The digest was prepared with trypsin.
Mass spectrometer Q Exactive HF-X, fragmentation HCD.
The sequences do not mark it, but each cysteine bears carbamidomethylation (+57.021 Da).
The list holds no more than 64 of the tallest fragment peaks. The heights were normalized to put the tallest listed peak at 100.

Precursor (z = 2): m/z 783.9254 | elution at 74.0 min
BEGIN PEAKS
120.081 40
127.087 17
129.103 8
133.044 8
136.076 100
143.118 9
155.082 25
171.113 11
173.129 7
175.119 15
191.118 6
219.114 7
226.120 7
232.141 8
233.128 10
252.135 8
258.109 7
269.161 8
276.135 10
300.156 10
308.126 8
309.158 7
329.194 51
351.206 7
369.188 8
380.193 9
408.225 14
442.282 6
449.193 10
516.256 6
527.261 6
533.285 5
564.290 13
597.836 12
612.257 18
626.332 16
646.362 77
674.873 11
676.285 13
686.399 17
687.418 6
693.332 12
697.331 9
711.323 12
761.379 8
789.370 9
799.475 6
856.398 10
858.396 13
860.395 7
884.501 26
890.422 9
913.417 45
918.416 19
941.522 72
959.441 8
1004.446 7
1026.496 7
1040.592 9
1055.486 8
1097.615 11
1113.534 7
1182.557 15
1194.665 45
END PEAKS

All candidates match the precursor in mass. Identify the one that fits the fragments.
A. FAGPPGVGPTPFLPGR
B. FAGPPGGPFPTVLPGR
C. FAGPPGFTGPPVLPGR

The answer is A.

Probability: 99%
Peak assignments:
- 646.362: y13^2
- 941.522: y9
- 329.194: y3
- 1194.665: y12
- 120.081: Imm-F
- 884.501: y8
- 155.082: internal GP
- 127.087: internal GP-28
- 686.399: y6
- 626.332: b7
- 175.119: y1
- 408.225: internal PPGVG
- 597.836: y12^2
- 1097.615: y11
- 674.873: y14^2
- 276.135: b3
- 1040.592: y10
- 232.141: y2
- 252.135: internal GPP
- 351.206: internal PPGV
- 226.120: internal AGP
- 309.158: internal GPPG
- 219.114: b2
- 527.261: b6
- 191.118: a2
- 442.282: y4